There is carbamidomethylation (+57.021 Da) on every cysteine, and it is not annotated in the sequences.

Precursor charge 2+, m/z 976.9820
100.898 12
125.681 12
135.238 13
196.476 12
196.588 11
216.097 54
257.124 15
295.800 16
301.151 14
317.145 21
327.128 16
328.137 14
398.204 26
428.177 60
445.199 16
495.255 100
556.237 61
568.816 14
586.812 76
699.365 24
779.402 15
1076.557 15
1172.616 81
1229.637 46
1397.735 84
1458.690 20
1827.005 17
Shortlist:
#1 (pyro)-QTSQQPAGPPAQQRPPPQG	0.90
PTMs: cyclisation to pyroglutamate on the N-terminus | Elemental formula: C83H129N27O28 | Calculated mass: 1951.9500 Da | Mass error: -0.3 ppm | Intensity explained: 77% | Cleavages seen: 7 of 18 | From protein: Synapsin-1 (SYN1, P17600) | Location: 447-465 | Protein's organism: Homo sapiens | Measured neutral mass: 1951.949 Da
Identified fragments:
301.151  y3
398.204  y4
495.255  y5
1172.616  y11
586.812  y11++
1229.637  y12
1397.735  y14
699.365  y14++
428.177  b4
556.237  b5
216.097  internal-SQ
257.124  internal-QQ
317.145  internal-TSQ

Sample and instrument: The sample was obtained from Homo sapiens. The sample: run type: fraction series; material: post-mortem brain tissue; clinical group: dementia; fraction: ERLIC fraction 09. These are HCD spectra.